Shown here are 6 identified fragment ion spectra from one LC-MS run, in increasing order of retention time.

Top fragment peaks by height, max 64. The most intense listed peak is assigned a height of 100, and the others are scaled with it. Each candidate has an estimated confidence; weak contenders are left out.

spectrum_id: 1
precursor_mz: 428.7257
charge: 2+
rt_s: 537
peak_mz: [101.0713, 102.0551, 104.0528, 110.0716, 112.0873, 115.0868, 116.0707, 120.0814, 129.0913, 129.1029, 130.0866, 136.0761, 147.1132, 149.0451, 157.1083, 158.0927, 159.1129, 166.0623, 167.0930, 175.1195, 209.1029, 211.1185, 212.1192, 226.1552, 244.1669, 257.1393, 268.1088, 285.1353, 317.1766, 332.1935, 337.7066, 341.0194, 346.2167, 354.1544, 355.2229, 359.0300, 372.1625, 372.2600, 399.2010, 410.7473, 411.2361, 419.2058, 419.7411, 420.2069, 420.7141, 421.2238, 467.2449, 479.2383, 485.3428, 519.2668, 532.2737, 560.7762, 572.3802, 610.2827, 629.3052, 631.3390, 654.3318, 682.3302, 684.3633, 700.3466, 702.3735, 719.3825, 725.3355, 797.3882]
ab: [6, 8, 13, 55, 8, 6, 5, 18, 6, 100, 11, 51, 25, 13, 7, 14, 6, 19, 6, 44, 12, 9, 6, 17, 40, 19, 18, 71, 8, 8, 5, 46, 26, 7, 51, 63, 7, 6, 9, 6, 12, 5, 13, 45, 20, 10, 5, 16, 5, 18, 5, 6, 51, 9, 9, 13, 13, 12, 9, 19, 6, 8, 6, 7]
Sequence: RAGYAYR - 95%
Molecular formula: C38H57N13O10
Calculated monoisotopic mass: 855.4351 Da
Precursor error: +2.0 ppm
Taxon: Mus musculus
Peak annotations: 175.12: y1, 629.31: y5, 700.35: y6, 519.27: b5, 682.33: b6, 157.11: y1-18, 158.09: y1-17, 211.12: b2-17, 420.21: prec-17^2, 112.09: imm R-17, 136.08: imm Y

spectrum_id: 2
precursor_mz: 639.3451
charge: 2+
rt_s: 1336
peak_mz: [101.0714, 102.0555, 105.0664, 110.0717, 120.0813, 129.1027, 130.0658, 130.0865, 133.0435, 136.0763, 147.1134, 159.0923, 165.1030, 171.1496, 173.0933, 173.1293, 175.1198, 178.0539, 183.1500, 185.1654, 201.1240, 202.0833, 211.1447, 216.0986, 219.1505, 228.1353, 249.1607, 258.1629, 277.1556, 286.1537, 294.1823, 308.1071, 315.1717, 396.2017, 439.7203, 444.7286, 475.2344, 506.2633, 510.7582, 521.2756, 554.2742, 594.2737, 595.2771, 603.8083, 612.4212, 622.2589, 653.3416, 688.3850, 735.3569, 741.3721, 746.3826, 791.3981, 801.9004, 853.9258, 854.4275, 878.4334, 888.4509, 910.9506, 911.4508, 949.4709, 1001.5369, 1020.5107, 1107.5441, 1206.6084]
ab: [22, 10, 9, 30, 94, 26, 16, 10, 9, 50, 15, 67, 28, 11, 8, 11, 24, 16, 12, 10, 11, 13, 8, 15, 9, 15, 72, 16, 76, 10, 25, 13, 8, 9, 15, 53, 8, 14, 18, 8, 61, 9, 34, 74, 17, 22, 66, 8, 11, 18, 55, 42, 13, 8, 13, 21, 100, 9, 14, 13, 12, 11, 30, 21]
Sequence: LYLPPSTPDFK - 99%
Molecular formula: C62H92N12O17
Calculated monoisotopic mass: 1276.6703 Da
Precursor error: +4.2 ppm
Taxon: Mus musculus
Peak annotations: 147.11: y1, 294.18: y2, 506.26: y4, 791.40: y7, 396.20: y7^2, 888.45: y8, 444.73: y8^2, 1001.54: y9, 277.16: b2, 129.10: y1-18, 130.09: y1-17, 249.16: a2, 595.28: int(PPSTPD), 120.08: imm F, 136.08: imm Y

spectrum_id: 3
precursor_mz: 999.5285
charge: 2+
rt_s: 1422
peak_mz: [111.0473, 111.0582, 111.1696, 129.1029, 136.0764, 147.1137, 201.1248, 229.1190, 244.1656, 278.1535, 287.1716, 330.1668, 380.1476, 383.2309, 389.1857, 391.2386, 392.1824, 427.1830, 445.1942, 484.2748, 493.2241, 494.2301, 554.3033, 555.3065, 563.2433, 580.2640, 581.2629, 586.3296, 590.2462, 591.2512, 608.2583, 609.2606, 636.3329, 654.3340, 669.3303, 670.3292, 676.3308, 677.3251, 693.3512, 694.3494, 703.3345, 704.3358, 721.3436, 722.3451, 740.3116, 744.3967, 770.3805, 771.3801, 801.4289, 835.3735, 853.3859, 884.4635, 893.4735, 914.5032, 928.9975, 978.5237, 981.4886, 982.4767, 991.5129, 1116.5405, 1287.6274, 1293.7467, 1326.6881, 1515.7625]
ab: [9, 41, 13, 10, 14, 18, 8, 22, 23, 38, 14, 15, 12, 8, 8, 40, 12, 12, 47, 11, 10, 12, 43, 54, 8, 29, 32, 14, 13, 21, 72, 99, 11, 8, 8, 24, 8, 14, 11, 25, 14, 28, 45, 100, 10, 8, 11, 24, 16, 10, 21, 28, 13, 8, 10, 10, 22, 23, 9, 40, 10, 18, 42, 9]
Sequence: TPTLASTPIPPMSEAPYPK - 90%
Molecular formula: C91H144N20O28S
Calculated monoisotopic mass: 1997.0180 Da
Precursor error: +12.2 ppm
Taxon: Mus musculus
Peak annotations: 147.11: y1, 244.17: y2, 1116.54: y10, 1326.69: y12, 484.27: b5, 129.10: y1-18, 654.33: b7-18, 136.08: imm Y

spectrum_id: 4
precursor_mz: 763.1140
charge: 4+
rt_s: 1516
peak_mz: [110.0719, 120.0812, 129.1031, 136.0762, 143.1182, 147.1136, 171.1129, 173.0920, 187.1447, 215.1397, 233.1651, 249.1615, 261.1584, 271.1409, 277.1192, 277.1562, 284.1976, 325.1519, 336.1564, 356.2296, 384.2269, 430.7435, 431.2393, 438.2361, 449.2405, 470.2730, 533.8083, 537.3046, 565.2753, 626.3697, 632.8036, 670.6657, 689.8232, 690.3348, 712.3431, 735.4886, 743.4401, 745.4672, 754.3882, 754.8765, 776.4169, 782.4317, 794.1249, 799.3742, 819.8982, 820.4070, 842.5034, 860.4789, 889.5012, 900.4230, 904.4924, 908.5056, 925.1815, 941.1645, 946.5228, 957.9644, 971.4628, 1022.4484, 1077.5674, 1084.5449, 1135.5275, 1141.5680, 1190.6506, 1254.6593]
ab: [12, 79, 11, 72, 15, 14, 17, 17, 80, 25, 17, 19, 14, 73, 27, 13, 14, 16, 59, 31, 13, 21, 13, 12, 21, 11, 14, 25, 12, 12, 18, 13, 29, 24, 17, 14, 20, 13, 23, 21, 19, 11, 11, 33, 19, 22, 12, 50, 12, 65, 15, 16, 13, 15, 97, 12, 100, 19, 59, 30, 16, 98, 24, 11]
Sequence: AVLAC[Carbamidomethyl]C[Carbamidomethyl]SPYLFEIFNSDSDPHGVSHVK - 90%
Molecular formula: C135H201N35O42S2
Calculated monoisotopic mass: 3048.4110 Da
Precursor error: +5.2 ppm
Taxon: Mus musculus
Peak annotations: 147.11: y1, 470.27: y4, 626.37: y6, 860.48: y8, 430.74: y8^2, 632.80: y12^2, 689.82: y13^2, 819.90: y15^2, 957.96: y17^2, 171.11: b2, 284.20: b3, 1022.45: b9, 1135.53: b10, 129.10: y1-18, 143.12: a2, 110.07: imm H, 120.08: imm F, 136.08: imm Y, 820.41: y15^2 isotope
Likely interfering peptide: VGNLGLATSFFNER/2 at m/z 762.90, with 271.14: b3, 384.23: b4, 565.28: y4, 712.34: y5, 799.37: y6, 900.42: y7, 971.46: y8, 1084.54: y9, 1141.57: y10, 1254.66: y11

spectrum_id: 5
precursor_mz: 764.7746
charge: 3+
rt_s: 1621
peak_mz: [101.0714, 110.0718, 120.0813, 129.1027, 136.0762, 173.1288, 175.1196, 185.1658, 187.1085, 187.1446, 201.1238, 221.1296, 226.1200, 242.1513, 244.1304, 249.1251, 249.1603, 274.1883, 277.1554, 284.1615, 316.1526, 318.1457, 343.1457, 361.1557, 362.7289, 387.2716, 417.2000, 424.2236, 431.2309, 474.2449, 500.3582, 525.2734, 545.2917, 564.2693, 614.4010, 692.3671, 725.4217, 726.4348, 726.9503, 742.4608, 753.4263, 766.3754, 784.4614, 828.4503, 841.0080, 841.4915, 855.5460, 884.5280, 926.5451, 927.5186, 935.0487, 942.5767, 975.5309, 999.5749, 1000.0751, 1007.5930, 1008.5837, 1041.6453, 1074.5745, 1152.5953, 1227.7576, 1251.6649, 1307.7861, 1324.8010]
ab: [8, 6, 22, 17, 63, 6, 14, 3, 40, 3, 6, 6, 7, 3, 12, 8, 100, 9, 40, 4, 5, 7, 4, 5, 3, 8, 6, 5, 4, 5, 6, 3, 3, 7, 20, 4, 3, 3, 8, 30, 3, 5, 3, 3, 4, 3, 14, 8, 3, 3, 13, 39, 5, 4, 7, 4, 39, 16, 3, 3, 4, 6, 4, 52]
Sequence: YIFTSLDKPSVVSLQNLIVR - 99%
Molecular formula: C106H174N26O30
Calculated monoisotopic mass: 2291.2889 Da
Precursor error: +5.7 ppm
Taxon: Mus musculus
Peak annotations: 175.12: y1, 274.19: y2, 387.27: y3, 500.36: y4, 614.40: y5, 742.46: y6, 855.55: y7, 942.58: y8, 1041.65: y9, 1227.76: y11, 1324.80: y12, 726.95: y13^2, 784.46: y14^2, 841.01: y15^2, 884.53: y16^2, 935.05: y17^2, 1008.58: y18^2, 277.16: b2, 424.22: b3, 525.27: b4, 1152.60: b10, 1251.66: b11, 1307.79: y12-17, 999.57: y18-18^2, 1000.08: y18-17^2, 249.16: a2, 173.13: int(SL-28), 187.11: int(SV), 201.12: int(SL), 221.13: int(FT-28), 242.15: int(LQ), 244.13: int(DK), 249.13: int(FT), 284.16: int(PSV), 316.15: int(SLD), 417.20: int(TSLD), 101.07: imm Q, 120.08: imm F, 136.08: imm Y

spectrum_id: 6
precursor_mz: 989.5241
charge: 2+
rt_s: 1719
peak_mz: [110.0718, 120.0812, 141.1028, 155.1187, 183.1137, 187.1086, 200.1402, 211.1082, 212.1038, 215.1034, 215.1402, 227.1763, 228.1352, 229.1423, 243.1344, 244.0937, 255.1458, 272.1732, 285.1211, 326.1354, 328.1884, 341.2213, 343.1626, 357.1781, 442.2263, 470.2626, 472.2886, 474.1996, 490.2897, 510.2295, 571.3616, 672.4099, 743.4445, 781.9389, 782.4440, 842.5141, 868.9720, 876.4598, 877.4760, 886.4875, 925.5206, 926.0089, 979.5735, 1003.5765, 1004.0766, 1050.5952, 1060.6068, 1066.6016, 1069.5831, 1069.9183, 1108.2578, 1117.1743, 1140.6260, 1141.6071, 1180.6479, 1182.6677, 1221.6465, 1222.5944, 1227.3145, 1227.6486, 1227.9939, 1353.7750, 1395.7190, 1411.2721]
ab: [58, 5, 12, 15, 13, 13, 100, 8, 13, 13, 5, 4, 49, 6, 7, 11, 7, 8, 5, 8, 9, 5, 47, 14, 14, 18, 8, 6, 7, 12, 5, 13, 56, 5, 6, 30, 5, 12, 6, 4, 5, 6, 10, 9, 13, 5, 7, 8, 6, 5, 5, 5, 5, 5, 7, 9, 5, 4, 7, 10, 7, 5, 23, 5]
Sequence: IINELPQFFPVGLPQHE - 90%
Molecular formula: C94H140N22O25
Calculated monoisotopic mass: 1977.0360 Da
Precursor error: -1.2 ppm
Taxon: Mus musculus
Peak annotations: 285.12: y2, 510.23: y4, 876.46: y8, 1395.72: y12, 227.18: b2, 341.22: b3, 470.26: b4, 110.07: imm H, 120.08: imm F

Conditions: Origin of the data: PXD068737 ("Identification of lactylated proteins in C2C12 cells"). Sample from Mus musculus. The sample: strain: C2C12; material: cells; treatment: lactate; dose: 50 mM; extract: anti-lactyl-lysine immunoprecipitation. Proteolysis was carried out with trypsin. Acquisition details: instrument Orbitrap Exploris 480, fragmentation HCD.